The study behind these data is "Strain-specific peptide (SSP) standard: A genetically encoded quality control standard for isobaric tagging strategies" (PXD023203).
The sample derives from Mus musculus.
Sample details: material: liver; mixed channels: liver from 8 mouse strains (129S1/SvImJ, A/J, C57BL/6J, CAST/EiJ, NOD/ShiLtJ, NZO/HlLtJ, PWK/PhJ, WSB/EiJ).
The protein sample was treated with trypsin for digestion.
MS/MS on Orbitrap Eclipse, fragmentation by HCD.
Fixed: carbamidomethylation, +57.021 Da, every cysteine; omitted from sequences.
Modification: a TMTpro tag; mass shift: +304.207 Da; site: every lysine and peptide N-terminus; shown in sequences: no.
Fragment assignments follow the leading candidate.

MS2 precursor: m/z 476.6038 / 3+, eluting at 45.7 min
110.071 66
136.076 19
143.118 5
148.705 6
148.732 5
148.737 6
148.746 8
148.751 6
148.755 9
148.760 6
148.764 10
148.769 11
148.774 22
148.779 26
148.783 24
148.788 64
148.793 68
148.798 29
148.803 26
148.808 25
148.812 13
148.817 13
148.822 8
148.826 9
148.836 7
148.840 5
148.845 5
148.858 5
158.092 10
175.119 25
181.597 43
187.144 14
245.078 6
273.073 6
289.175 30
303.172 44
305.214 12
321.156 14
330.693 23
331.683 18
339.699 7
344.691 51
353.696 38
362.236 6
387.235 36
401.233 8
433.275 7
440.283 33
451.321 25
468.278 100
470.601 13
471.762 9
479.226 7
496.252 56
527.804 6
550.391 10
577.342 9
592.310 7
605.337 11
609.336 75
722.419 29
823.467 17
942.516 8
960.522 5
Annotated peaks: 110.071 immonium H, 136.076 immonium Y, 158.092 y1-NH3, 175.119 y1, 303.172 b2++, 305.214 tag ion, 321.156 y2-NH3, 344.691 b3-H2O++, 353.696 b3++, 401.233 b4-H2O++, 440.283 a1, 468.278 b1, 470.601 prec-H2O+++, 471.762 y8-H2O++, 479.226 y4-NH3, 496.252 y4, 577.342 a2, 592.310 y5-NH3, 605.337 b2, 609.336 y5, 722.419 y6, 823.467 y7, 942.516 y8-H2O, 960.522 y8
Putative IDs:
1. YHTLLGTYR (99%)
Molecular formula: C60[13C]7H103N15[15N]2O17
Calculated mass: 1426.7893 Da
Measured neutral mass: 1426.790 Da
Order not fixed by the main ion series: G6-Y8